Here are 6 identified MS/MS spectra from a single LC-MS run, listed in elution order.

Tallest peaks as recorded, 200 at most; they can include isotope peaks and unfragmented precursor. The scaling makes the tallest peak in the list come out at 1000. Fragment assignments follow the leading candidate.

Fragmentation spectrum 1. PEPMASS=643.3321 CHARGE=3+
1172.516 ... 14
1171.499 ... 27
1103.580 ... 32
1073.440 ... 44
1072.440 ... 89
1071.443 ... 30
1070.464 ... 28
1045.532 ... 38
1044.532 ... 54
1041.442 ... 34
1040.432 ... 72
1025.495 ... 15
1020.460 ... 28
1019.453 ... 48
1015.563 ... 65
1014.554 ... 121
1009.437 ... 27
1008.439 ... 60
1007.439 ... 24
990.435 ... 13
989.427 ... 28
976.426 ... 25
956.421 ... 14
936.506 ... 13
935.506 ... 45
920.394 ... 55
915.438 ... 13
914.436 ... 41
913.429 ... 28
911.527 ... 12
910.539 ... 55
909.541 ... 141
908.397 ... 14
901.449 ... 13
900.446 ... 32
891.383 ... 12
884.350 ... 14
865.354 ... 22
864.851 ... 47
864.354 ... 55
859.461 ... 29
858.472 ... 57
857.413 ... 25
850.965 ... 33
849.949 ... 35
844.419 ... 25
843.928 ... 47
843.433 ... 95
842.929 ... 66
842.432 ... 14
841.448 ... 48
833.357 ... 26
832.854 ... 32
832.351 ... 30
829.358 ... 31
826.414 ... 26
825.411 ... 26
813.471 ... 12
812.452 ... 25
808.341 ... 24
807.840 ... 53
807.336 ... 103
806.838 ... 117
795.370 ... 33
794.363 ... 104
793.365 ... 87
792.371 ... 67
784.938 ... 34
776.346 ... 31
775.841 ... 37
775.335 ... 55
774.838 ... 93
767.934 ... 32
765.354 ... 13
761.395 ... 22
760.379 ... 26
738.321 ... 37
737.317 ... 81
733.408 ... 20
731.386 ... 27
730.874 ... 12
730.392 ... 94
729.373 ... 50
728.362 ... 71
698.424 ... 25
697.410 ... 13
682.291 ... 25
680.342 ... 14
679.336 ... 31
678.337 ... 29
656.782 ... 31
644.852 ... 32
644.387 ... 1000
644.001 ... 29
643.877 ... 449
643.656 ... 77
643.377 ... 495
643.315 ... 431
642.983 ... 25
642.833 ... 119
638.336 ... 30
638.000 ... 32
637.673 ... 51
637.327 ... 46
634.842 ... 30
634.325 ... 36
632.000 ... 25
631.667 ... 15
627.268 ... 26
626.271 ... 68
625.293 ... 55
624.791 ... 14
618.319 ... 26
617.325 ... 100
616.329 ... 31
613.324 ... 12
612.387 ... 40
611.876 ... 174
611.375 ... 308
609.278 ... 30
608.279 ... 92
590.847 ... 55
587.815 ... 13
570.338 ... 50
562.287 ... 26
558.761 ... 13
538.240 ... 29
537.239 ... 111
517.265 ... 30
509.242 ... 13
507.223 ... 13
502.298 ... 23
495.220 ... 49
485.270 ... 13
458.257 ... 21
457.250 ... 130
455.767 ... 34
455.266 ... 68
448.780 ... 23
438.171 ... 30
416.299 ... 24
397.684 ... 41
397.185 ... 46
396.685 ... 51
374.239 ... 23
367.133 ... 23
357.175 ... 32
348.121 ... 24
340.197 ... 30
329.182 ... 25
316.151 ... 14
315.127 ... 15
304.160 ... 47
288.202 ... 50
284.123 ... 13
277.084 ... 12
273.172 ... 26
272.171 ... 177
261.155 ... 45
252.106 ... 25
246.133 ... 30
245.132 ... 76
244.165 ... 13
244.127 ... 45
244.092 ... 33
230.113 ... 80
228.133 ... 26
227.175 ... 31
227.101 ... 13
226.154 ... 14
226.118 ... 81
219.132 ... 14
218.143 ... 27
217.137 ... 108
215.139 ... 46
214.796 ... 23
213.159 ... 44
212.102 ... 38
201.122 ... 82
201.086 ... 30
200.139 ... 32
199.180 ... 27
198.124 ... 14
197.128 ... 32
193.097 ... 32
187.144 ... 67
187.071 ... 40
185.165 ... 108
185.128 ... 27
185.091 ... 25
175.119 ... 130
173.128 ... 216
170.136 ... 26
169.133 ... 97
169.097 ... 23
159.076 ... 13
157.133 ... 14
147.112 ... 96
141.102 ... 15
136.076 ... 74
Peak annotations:
175.12 y1
457.25 y4
570.34 y5
698.42 y6
909.54 y8
455.27 y8++
613.32 y11++
842.93 y15++
562.29 y15+++
900.45 y16++
244.13 b2
920.39 b8
1019.45 b9
558.76 b10++
678.34 y12-NH3++
226.12 b2-H2O
227.10 b2-NH3
637.33 precursor-H2O+++
455.77 y8++ isotope
458.26 y4 isotope
843.43 y15++ isotope
843.93 y15++ 2nd isotope
910.54 y8 isotope
1020.46 b9 isotope
Candidate sequences: {"KDPQSFC[Carbamidomethyl]GVPNKLPNAR": "probable"}

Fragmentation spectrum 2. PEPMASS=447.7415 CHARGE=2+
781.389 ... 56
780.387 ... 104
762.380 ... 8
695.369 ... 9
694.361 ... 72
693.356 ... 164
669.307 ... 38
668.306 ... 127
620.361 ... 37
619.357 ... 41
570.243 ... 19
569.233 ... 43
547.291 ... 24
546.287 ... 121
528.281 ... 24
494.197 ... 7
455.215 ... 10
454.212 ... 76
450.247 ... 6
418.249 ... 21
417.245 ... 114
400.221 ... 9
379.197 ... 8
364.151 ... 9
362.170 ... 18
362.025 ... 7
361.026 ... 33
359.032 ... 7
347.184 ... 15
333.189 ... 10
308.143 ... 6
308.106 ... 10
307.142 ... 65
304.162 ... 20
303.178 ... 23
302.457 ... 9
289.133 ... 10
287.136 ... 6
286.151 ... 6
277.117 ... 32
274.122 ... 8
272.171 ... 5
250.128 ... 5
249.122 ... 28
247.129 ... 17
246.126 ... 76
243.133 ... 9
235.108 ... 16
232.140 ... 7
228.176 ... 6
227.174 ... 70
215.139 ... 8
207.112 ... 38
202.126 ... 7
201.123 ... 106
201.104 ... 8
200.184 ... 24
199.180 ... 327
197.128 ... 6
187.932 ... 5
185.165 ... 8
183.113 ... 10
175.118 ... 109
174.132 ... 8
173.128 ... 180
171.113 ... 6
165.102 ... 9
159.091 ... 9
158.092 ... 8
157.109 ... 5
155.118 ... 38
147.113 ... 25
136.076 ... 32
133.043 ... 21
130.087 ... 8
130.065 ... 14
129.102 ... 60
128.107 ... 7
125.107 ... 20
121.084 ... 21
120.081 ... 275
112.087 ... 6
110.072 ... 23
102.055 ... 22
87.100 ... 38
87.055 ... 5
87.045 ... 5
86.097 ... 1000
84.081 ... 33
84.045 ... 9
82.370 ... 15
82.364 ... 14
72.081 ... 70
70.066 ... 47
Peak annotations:
147.11 y1
307.14 y2
454.21 y3
569.23 y4
668.31 y5
227.17 b2
129.10 y1-H2O
130.09 y1-NH3
289.13 y2-H2O
199.18 a2
308.11 int(FC[Carbamidomethyl])
362.17 int(VDF)
72.08 imm. V
84.08 imm. K-NH3
86.10 imm. L/I
120.08 imm. F
133.04 imm. C(cam)
87.10 imm. L/I isotope
121.08 imm. F isotope
200.18 a2 isotope
228.18 b2 isotope
308.14 y2 isotope
455.22 y3 isotope
669.31 y5 isotope
Candidate sequences: {"LIVDFC[Carbamidomethyl]K": "probable"}
Likely co-fragmented peptide: LSFELER (2+), giving y1 175.12, b2 201.12, y2 304.16, y3 417.25, y4 546.29, y5 693.36, y6 780.39

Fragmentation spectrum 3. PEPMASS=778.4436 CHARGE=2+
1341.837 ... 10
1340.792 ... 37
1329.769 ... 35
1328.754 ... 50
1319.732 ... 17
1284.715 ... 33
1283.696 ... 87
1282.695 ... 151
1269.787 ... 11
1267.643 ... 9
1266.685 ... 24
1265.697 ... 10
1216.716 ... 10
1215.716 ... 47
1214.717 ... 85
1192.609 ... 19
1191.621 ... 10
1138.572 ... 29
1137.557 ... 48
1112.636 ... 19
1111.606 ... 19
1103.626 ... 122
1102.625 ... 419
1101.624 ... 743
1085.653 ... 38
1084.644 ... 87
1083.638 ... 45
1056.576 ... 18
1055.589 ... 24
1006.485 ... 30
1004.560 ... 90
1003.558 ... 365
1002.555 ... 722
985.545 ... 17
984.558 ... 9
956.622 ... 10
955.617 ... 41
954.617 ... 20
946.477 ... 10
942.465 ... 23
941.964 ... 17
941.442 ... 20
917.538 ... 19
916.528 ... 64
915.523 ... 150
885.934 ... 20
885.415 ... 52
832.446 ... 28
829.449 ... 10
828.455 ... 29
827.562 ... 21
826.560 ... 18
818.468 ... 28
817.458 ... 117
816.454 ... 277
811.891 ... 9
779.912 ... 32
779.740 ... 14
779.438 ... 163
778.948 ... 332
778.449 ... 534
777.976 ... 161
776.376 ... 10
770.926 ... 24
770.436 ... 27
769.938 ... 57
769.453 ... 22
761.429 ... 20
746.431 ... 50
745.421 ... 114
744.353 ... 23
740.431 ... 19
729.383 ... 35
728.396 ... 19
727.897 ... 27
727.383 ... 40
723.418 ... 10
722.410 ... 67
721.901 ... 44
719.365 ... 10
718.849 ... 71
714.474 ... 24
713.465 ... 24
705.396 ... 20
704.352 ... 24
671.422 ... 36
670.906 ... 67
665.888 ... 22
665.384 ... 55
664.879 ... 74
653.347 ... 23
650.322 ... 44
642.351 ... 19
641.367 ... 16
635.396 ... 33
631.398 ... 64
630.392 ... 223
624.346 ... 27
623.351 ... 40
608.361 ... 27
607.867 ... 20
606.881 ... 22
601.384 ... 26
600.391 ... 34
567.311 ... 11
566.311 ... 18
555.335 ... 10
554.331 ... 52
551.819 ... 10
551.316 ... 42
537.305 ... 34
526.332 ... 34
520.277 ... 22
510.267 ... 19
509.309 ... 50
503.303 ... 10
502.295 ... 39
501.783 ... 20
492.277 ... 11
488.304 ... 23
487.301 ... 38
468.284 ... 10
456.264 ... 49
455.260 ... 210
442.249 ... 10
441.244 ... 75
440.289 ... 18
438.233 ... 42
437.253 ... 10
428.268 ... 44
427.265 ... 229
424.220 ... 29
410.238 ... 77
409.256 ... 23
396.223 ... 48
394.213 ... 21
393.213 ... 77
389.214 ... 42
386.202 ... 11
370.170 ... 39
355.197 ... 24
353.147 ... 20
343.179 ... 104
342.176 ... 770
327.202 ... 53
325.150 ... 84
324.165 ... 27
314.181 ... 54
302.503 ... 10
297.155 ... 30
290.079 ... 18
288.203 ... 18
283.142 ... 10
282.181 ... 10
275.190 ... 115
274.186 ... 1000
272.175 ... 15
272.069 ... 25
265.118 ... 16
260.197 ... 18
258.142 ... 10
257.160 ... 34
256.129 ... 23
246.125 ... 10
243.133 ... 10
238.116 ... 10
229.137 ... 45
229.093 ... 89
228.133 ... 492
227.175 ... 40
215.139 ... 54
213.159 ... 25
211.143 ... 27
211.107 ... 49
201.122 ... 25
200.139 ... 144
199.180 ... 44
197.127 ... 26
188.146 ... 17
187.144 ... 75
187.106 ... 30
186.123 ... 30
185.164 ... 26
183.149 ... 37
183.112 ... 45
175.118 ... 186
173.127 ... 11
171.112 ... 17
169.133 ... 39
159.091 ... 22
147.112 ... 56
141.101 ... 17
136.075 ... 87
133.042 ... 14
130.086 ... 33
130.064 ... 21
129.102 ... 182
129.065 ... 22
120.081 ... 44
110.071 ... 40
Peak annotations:
175.12 y1
274.19 y2
389.21 y3
502.30 y4
630.39 y5
745.42 y6
816.45 y7
915.52 y8
1002.56 y9
501.78 y9++
1101.62 y10
551.32 y10++
1214.72 y11
1328.75 y12
664.88 y12++
721.90 y13++
228.13 b2
342.18 b3
455.26 b4
554.33 b5
641.37 b6
740.43 b7
1282.70 b12
257.16 y2-NH3
211.11 b2-NH3
324.17 b3-H2O
325.15 b3-NH3
437.25 b4-H2O
438.23 b4-NH3
537.31 b5-NH3
623.35 b6-H2O
200.14 a2
314.18 a3
427.27 a4
526.33 a5
171.11 int(VA)
185.16 int(IV-CO)
187.11 int(VS)
213.16 int(IV)
229.09 int(NN)
258.14 int(SVA)
327.20 int(NIV)
441.24 int(NNIV)
229.14 b2 isotope
275.19 y2 isotope
343.18 b3 isotope
428.27 a4 isotope
442.25 int(NNIV) isotope
456.26 b4 isotope
503.30 y4 isotope
551.82 y10++ isotope
555.34 b5 isotope
631.40 y5 isotope
665.38 y12++ isotope
665.89 y12++ 2nd isotope
746.43 y6 isotope
817.46 y7 isotope
818.47 y7 2nd isotope
916.53 y8 isotope
917.54 y8 2nd isotope
1003.56 y9 isotope
1004.56 y9 2nd isotope
1102.63 y10 isotope
1103.63 y10 2nd isotope
1215.72 y11 isotope
1216.72 y11 2nd isotope
1283.70 b12 isotope
1329.77 y12 isotope
Candidate sequences: {"LNNIVSVADKLDVR": "confident"}

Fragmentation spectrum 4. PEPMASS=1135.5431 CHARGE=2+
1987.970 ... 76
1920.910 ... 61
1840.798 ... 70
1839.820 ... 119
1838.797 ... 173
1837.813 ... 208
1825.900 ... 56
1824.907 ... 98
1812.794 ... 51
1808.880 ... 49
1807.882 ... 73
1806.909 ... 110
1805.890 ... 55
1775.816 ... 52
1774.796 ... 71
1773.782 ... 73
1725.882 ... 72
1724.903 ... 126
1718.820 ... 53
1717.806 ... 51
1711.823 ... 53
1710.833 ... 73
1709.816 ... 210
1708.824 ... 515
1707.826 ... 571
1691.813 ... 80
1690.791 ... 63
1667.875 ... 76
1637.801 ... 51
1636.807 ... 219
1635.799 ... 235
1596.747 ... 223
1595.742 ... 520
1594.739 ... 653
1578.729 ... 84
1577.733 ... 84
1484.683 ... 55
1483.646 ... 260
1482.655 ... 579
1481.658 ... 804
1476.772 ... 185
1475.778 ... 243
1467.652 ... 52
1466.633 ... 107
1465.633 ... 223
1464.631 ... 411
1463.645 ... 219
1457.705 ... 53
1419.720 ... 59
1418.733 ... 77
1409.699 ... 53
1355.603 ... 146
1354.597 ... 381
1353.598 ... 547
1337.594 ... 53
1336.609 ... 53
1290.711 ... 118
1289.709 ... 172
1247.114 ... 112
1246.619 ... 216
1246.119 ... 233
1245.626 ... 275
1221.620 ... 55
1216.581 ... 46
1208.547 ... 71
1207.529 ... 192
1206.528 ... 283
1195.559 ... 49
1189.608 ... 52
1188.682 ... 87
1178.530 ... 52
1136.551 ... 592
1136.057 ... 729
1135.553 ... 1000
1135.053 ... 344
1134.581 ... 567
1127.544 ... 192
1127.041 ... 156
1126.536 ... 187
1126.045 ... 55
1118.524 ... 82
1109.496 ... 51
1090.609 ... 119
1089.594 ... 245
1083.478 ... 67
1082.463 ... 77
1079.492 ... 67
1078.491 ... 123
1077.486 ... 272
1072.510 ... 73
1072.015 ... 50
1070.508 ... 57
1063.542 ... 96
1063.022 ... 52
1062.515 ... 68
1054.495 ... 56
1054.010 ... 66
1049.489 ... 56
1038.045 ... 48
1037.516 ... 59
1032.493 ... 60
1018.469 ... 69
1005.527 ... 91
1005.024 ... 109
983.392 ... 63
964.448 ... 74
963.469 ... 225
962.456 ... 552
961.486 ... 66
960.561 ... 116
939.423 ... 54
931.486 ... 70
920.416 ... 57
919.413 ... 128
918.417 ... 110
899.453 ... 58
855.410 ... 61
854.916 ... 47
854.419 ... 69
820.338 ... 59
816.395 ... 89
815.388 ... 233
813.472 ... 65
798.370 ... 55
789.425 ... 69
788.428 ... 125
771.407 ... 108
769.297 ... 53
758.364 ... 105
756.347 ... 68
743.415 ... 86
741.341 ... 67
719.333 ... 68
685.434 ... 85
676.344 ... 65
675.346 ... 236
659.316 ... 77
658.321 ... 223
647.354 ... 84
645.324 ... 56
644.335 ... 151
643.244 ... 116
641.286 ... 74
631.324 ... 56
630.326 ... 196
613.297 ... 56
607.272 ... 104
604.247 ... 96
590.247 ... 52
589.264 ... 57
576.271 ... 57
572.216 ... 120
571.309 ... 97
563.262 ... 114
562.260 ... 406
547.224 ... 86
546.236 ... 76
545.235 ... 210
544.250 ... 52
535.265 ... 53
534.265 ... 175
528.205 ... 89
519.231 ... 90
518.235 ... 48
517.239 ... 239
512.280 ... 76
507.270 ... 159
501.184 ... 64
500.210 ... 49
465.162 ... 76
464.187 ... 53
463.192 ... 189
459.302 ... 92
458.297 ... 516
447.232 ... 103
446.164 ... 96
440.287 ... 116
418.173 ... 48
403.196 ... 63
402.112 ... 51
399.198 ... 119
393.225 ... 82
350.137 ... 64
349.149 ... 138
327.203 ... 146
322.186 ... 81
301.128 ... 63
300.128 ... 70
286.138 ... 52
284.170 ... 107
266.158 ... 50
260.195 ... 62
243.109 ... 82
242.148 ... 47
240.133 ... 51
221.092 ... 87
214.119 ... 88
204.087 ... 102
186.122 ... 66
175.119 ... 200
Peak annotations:
260.20 y2
458.30 y4
685.43 y6
813.47 y7
960.56 y8
1089.59 y9
1188.68 y10
1289.71 y11
1418.73 y12
1475.78 y13
1635.80 y14
1805.89 y16
1920.91 y17
1054.01 y19++
221.09 b2
350.14 b3
465.16 b4
1812.79 b16
440.29 y4-H2O
1126.54 precursor-H2O++
459.30 y4 isotope
1127.04 precursor-H2O++ isotope
1127.54 precursor-H2O++ 2nd isotope
1290.71 y11 isotope
1476.77 y13 isotope
1636.81 y14 isotope
1637.80 y14 2nd isotope
Candidate sequences: {"YGEDGLC[Carbamidomethyl]GETVEFQNLPTIK": "probable"}

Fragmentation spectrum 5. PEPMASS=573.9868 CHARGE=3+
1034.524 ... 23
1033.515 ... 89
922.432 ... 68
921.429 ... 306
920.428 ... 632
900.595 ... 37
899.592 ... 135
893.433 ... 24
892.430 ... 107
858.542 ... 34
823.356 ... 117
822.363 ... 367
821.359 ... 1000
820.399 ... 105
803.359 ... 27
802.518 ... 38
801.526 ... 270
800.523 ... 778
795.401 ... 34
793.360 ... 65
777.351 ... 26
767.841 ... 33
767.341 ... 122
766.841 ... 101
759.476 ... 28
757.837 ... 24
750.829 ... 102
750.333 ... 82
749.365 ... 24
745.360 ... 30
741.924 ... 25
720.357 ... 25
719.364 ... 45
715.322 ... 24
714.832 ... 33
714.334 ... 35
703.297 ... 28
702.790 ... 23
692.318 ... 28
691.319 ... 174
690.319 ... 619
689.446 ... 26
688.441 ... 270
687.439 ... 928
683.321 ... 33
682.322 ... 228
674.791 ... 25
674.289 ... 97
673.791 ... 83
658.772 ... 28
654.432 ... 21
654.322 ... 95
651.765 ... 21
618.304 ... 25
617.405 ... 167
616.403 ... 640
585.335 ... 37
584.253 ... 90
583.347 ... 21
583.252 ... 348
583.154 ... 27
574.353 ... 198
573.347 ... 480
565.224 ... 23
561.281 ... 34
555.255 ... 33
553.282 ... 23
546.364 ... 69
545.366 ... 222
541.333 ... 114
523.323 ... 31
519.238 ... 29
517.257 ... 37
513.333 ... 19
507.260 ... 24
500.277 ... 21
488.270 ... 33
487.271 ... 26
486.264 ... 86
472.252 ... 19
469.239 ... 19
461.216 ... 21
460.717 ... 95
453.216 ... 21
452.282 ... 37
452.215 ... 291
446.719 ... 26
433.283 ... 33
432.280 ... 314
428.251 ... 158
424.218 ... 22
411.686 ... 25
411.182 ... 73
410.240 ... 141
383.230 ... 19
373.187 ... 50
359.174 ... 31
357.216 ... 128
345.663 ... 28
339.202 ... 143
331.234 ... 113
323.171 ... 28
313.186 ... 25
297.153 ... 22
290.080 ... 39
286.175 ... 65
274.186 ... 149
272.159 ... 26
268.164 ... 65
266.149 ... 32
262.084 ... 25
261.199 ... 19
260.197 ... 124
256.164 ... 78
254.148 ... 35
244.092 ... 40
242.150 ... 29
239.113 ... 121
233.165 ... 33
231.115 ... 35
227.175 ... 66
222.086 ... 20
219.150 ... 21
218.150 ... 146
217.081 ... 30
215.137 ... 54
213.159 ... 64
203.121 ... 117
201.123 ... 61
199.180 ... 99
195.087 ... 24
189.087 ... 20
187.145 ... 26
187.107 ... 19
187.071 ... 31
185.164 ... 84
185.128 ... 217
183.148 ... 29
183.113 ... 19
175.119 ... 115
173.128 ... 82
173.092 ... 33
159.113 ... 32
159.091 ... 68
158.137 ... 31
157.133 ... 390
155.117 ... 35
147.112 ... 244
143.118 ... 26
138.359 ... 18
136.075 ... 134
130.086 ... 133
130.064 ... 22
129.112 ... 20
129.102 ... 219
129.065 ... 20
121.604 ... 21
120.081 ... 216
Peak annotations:
147.11 y1
260.20 y2
331.23 y3
432.28 y4
545.37 y5
616.40 y6
687.44 y7
800.52 y8
899.59 y9
239.11 b2
561.28 b6
690.32 b7
345.66 b7++
821.36 b8
411.18 b8++
920.43 b9
460.72 b9++
1033.52 b10
517.26 b10++
129.10 y1-H2O
130.09 y1-NH3
793.36 a8
892.43 a9
129.07 int(AG)
157.13 int(LA-CO)
173.09 int(TA)
185.13 int(LA)
185.16 int(VL-CO)
187.07 int(GE)
187.15 int(IT-CO)
203.12 int(MV-CO)
213.16 int(VL)
215.14 int(IT)
231.12 int(MV)
256.16 int(LAA)
266.15 int(PPA)
268.16 int(AIT-H2O)
286.18 int(AIT)
323.17 int(PPAG)
357.22 int(AAIT)
452.22 int(PPAGE)
583.25 int(PPAGEM)
158.14 int(LA-CO) isotope
261.20 y2 isotope
411.69 b8++ isotope
433.28 y4 isotope
453.22 int(PPAGE) isotope
461.22 b9++ isotope
546.36 y5 isotope
584.25 int(PPAGEM) isotope
617.41 y6 isotope
688.44 y7 isotope
689.45 y7 2nd isotope
691.32 b7 isotope
692.32 b7 2nd isotope
801.53 y8 isotope
822.36 b8 isotope
893.43 a9 isotope
900.60 y9 isotope
921.43 b9 isotope
922.43 b9 2nd isotope
1034.52 b10 isotope
Candidate sequences: {"THPPAGEMVLAAITALK": "confident"}

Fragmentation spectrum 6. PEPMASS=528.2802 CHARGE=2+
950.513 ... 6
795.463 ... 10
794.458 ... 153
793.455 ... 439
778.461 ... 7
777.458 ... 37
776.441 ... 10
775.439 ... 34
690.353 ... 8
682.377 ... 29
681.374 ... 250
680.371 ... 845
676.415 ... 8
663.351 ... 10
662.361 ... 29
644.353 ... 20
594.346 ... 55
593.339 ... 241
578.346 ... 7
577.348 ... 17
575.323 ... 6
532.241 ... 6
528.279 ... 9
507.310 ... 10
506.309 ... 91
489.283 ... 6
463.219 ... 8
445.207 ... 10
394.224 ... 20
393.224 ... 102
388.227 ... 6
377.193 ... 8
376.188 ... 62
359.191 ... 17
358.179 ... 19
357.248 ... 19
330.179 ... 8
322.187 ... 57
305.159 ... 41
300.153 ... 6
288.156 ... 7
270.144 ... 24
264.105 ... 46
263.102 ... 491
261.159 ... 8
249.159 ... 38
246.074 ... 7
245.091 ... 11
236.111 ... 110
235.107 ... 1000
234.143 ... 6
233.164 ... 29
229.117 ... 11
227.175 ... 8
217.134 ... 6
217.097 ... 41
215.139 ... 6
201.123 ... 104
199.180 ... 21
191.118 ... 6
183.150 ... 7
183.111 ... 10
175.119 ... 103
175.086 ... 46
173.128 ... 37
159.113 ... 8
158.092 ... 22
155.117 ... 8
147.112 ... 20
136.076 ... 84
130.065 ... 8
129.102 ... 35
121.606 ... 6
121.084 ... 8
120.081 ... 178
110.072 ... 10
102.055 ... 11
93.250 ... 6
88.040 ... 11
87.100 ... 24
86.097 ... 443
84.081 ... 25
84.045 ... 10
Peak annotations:
175.12 y1
322.19 y2
393.22 y3
506.31 y4
593.34 y5
680.37 y6
793.46 y7
263.10 b2
376.19 b3
463.22 b4
158.09 y1-NH3
305.16 y2-NH3
489.28 y4-NH3
662.36 y6-H2O
663.35 y6-NH3
775.44 y7-H2O
388.23 y7-H2O++
245.09 b2-H2O
358.18 b3-H2O
445.21 b4-H2O
532.24 b5-H2O
88.04 a1
235.11 a2
528.28 precursor++
173.13 int(LS-CO)
183.11 int(LS-H2O)
201.12 int(LS)
233.16 int(FL-CO)
261.16 int(FL)
270.14 int(LSS-H2O)
288.16 int(LSS)
359.19 int(SSLA)
86.10 imm. L/I
120.08 imm. F
87.10 imm. L/I isotope
121.08 imm. F isotope
236.11 a2 isotope
264.11 b2 isotope
377.19 b3 isotope
394.22 y3 isotope
507.31 y4 isotope
594.35 y5 isotope
681.37 y6 isotope
682.38 y6 2nd isotope
776.44 y7-H2O isotope
794.46 y7 isotope
795.46 y7 2nd isotope
Candidate sequences: {"DFLSSLAFR": "confident"}

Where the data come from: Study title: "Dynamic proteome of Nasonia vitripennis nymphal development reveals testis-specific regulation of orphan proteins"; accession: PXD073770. Sample from Nasonia vitripennis. The proteins underwent trypsin digestion. The measurements were made on Q Exactive HF.